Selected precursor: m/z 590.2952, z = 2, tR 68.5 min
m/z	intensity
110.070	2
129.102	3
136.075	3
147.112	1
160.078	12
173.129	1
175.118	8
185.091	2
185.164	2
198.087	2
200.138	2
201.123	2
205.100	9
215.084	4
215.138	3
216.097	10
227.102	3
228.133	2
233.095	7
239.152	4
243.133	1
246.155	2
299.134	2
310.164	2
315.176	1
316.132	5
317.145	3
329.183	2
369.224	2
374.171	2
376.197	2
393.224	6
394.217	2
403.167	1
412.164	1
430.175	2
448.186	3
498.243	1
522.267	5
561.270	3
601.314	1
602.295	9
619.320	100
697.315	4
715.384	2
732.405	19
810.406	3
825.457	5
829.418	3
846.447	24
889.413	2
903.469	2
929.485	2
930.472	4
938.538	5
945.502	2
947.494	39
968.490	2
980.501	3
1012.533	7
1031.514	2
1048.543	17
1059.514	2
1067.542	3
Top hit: MTTNLPEFAR - 99%
Monoisotopic mass: 1178.5754 Da; Mass error: +0.4 ppm; Intensity explained: 78%; Bond coverage: 9 of 9; Protein: BLUF domain-containing protein (g.17420, A0A1B6GFK8); Location: 195-204; Neutral mass: 1178.576 Da
Annotated peaks: {"y1": 175.118, "TN-H2O internal": 198.087, "NL-CO internal": 200.138, "a2": 205.100, "b2-H2O": 215.084, "TN internal": 216.097, "PE internal": 227.102, "NL internal": 228.133, "b2": 233.095, "y2": 246.155, "TTN-H2O internal": 299.134, "y5²⁺": 310.164, "b3-H2O": 316.132, "TTN internal": 317.145, "TNL internal": 329.183, "PEF internal": 374.171, "y3-NH3": 376.197, "y3": 393.224, "b4-H2O": 430.175, "b4": 448.186, "y4": 522.267, "b5": 561.270, "y5-H2O": 601.314, "y5-NH3": 602.295, "y5": 619.320, "y6-NH3": 715.384, "y6": 732.405, "y7-NH3": 829.418, "y7": 846.447, "y8-H2O": 929.485, "y8-NH3": 930.472, "y8": 947.494, "y9-NH3": 1031.514, "y9": 1048.543}

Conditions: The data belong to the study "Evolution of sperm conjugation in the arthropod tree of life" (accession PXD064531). The peptides come from proteins digested with trypsin. Acquisition instrument: Orbitrap Fusion Lumos.